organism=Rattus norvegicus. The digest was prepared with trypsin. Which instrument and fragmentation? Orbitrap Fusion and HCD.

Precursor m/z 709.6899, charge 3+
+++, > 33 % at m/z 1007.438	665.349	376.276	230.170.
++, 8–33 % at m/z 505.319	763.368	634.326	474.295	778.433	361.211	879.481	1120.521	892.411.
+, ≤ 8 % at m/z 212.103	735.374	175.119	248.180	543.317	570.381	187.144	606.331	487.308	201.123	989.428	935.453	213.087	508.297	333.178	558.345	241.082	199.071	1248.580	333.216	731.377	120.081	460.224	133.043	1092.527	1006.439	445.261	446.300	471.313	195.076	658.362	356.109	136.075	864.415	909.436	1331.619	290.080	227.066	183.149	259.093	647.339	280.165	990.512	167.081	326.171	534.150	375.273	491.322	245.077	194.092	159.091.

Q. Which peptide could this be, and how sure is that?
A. (+229.16)-MLC(+57.02)EEDLQTLC(+57.02)EK(+229.16), 99%

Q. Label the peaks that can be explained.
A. imm. C(cam) = 133.04, ED-H2O internal = 227.07, intact tag = 230.17, EE-H2O internal = 241.08, ED internal = 245.08, EE internal = 259.09, C(+57.02)E internal = 290.08, y3^2 = 333.18, a1 = 333.22, b1 = 361.21, y1 = 376.28, a2 = 446.30, b2 = 474.30, y2-H2O = 487.31, y2 = 505.32, C(+57.02)EED internal = 534.15, a3 = 606.33, b3 = 634.33, y3-H2O = 647.34, y3 = 665.35, a4 = 735.37, b4 = 763.37, y4 = 778.43, a5 = 864.42, y5 = 879.48, b5 = 892.41, b6-H2O = 989.43, y6-NH3 = 990.51, b6 = 1007.44, a7 = 1092.53, b7 = 1120.52, b8 = 1248.58, b9-H2O = 1331.62

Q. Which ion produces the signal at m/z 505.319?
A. Assignment for m/z 505.319: y2, i.e. the last 2 residues (EK), charge 1+.

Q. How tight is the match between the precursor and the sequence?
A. Referenced to the computed m/z of 709.6894, the error is +0.7 ppm.

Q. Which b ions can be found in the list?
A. b1, b2, b3, b4, b5, b6, b7 and b8.